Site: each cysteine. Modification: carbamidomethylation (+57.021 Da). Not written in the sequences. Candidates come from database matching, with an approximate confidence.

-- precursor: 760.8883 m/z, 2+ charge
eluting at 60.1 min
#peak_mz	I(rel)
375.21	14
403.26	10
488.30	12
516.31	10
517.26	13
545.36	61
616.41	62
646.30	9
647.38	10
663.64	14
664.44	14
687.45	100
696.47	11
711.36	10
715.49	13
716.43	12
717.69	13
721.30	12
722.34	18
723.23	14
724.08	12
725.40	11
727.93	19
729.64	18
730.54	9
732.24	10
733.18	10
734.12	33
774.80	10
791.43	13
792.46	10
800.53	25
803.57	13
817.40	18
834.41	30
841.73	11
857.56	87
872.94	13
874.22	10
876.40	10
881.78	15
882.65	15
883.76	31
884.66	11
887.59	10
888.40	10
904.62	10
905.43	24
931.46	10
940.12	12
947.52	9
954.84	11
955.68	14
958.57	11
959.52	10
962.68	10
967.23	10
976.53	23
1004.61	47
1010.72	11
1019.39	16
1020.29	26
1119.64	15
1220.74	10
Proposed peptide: ANDTDFGLAAGIVTR (prob. 0.99)
Intensity explained: 50%; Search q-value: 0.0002; Observed mass: 1519.762 Da; Residues whose order the peaks leave open: N2-D3, V13-R15
Labelled peaks: y3 (375.21), y4 (488.30), b5 (517.26), y5 (545.36), y6 (616.41), b6-18 (646.30), b6 (664.44), y7 (687.45), b7 (721.30), y14^2 (725.40), y8 (800.53), b8-17 (817.40), b8 (834.41), y9 (857.56), b9 (905.43), b10 (976.53), y10 (1004.61), y11 (1119.64), y12 (1220.74)

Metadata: The peptides result from digestion with trypsin. Fragment m/z values are accurate only to about 0.5.